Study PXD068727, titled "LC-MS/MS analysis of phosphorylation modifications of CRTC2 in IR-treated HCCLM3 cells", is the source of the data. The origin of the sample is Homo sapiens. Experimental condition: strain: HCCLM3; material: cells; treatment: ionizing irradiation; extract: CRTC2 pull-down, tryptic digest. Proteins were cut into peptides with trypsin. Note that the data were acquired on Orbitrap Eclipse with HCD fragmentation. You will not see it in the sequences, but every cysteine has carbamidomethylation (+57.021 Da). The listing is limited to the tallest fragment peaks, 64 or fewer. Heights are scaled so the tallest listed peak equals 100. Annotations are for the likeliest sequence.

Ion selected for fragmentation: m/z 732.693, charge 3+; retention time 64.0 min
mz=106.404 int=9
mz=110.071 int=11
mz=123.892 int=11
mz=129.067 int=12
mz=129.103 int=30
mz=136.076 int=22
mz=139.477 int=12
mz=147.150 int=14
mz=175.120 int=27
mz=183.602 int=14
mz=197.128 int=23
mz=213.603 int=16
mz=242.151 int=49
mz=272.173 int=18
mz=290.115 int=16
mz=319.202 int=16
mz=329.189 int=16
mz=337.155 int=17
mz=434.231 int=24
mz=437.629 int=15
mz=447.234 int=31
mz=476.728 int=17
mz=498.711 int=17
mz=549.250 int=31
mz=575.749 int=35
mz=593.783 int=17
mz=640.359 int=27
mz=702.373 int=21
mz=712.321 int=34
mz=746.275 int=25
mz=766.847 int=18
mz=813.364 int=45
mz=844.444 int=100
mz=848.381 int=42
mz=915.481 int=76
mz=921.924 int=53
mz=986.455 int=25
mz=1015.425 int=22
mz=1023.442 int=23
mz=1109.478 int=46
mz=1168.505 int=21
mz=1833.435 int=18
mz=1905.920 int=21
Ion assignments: y1 +R (175.120) | y5 (640.359) | y7 +GF (844.444) | y8 +A (915.481) | b2 +QL (242.151) | b10 (1168.505) | b10-H2O²⁺ (575.749) | imm H (110.071)
Assignment: QLEEHMNTGQLAGFSHQIR
Probability correct: 0.90
Other possibilities: none close
Molecular formula: C93H146N30O30S | Cleavages seen: 6 of 18 | Protein: Kinetochore-associated protein 1 (KNTC1, P50748) | Position in protein: 2107-2125 | Protein's organism: Homo sapiens | Measured neutral mass: 2195.057 Da | Stretches of unproven order: Q1-L2, E3-Q10, G13-F14, S15-I18